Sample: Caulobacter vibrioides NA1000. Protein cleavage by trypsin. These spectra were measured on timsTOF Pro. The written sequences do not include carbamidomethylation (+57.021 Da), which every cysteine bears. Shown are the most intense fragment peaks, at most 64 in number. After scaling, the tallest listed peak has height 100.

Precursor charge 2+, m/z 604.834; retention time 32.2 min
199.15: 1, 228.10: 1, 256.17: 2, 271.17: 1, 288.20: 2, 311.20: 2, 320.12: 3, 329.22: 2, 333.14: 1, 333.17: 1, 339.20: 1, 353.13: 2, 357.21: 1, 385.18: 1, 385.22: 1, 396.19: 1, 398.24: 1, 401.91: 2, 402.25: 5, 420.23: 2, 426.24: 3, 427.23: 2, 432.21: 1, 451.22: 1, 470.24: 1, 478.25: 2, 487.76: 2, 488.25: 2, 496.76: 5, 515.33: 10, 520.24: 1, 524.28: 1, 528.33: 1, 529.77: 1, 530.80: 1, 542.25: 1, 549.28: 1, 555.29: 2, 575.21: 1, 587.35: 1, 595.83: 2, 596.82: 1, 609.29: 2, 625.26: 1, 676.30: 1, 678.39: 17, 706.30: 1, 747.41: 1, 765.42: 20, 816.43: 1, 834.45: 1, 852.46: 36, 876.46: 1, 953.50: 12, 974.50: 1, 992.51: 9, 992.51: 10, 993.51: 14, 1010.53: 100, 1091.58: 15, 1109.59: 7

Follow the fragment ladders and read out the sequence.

Precursor m/z 604.834 at 2+ works out to 1207.653 Da neutral mass.

Start at 19.018 (water plus a proton) and follow the y series from the C-terminus:
y2 288.20: +269.18 = a mass that would fit L/I + R
y3 402.25: +114.05 = N
y4 515.33: +113.08 = L/I
y5 678.39: +163.06 = Y
y6 765.42: +87.03 = S
y7 852.46: +87.04 = S
y8 953.50: +101.04 = T
y9 1010.53: +57.03 = G
y10 1109.59: +99.06 = V
The last y ion falls 99.07 short of MH+, which corresponds to V

b ions: N-terminus first, starting mass one proton (1.007):
b2 199.15: +198.14 = a gap consistent with V + V
b3 256.17: +57.02 = G
b4 357.21: +101.04 = T

Together the steps give VVGTSSYLN<gap 269.18>, with each open stretch written as its mass. Any L could be I.

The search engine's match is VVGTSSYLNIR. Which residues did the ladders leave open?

IR accounts for the 269.18 gap (calc. 269.185).
Whole peptide: calculated 1207.656 Da, measured 1207.653.

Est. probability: 99%
Peak labels: b(2) at 199.15; b(3) at 256.17; y(2)-NH3 at 271.17; y(2) at 288.20; a(4) at 329.22; internal-GTSS at 333.14; b(4)-H2O at 339.20; b(4) at 357.21; y(3)-NH3 at 385.22; y(3) at 402.25; internal-SSYL at 451.22; y(9)-H2O++ at 496.76; y(4) at 515.33; y(10)++ at 555.29; precursor-H2O++ at 595.83; y(5) at 678.39; y(6)-H2O at 747.41; y(6) at 765.42; y(7)-H2O at 834.45; y(7) at 852.46; y(8) at 953.50; y(9)-H2O at 992.51; y(9)-NH3 at 993.51; y(9) at 1010.53; y(10)-H2O at 1091.58; y(10) at 1109.59